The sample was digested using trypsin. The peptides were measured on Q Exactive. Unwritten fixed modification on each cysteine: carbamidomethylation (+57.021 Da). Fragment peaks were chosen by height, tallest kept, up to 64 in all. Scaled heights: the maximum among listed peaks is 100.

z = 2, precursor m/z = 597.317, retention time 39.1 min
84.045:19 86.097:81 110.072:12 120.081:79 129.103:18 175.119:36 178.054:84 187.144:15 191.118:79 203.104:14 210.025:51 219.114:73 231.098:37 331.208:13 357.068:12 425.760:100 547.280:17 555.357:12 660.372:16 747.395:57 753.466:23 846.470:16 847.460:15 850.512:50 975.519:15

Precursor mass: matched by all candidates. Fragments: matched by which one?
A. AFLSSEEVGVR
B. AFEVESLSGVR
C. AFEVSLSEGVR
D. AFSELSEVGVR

The answer is C.

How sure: 99%
Annotation:
84.045,E-H2O immonium
86.097,L/I immonium
120.081,F immonium
175.119,y1
191.118,a2
219.114,b2
331.208,y3
547.280,y5
660.372,y6
747.395,y7
846.470,y8
975.519,y9